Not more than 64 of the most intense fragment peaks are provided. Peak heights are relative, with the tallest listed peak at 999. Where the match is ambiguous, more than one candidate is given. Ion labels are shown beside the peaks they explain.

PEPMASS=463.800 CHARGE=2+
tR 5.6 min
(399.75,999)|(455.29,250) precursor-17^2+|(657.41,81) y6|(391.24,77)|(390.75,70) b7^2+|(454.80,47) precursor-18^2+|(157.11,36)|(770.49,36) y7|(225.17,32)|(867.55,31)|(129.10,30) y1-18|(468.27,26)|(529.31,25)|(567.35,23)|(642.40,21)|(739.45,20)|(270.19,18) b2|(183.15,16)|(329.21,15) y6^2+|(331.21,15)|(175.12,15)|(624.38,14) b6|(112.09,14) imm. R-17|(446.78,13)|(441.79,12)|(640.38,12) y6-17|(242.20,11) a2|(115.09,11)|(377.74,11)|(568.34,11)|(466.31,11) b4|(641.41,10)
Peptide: RLPVTGRK
Estimated confidence: confident, 99%
Elemental formula: C40H75N15O10 | Backbone bonds with an ion: 5 of 7 | Protein match: FlaG protein (DEACI_2062, A0A8S0XD64) | Order not shown by the fragments: P3-V4, T5-G6

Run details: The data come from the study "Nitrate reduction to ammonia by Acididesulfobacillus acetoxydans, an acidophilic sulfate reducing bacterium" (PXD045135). The sample was taken from Acididesulfobacillus acetoxydans. Digestion enzyme: trypsin. The fragmentation method was HCD, and the measurements were made on Orbitrap Exploris 480.